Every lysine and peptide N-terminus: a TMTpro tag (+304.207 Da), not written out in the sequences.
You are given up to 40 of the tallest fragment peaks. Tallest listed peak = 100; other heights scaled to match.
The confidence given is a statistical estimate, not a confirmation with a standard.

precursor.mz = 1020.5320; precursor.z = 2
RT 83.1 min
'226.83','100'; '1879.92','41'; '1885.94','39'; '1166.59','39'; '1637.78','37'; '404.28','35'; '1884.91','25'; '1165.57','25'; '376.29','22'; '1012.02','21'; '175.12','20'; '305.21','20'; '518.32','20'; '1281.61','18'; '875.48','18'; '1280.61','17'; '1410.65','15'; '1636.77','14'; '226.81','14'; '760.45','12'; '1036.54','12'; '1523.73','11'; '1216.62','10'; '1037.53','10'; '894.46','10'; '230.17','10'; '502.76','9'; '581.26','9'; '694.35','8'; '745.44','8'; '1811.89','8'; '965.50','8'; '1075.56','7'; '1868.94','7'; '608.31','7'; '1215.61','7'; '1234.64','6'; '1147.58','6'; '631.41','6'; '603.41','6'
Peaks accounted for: 175.12: y1; 305.21: cleaved tag; 376.29: a1; 404.28: b1; 518.32: b2; 581.26: y4; 603.41: a3; 631.41: b3; 694.35: y5; 760.45: b4; 875.48: b5; 894.46: y7; 965.50: y8; 1012.02: precursor-NH3(2+); 1036.54: y9; 1075.56: b7; 1147.58: y10-H2O; 1165.57: y10; 1215.61: b9-H2O; 1280.61: y11; 1281.61: y11 iso1; 1636.77: y14
Likeliest peptide: VNLEDEAASIIYQDR
Reliability: 99%
Modifications: only the fixed ones
Molecular formula: C82[13C]7H143N21[15N]2O31
Calculated monoisotopic mass: 2039.0496 Da
Intensity explained: 45%
Order not shown by the fragments: S9-I10, Y12-D14

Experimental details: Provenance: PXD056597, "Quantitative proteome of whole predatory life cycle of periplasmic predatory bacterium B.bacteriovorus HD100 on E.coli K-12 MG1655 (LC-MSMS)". In terms of species, the sample is from Bdellovibrio bacteriovorus HD100. Experimental condition: strain: HD100 and K-12 MG1655; material: cell pellet; genotype: wild type; medium: Ca/HEPES buffer. Protease used: trypsin. MS instrument: Orbitrap Fusion Lumos.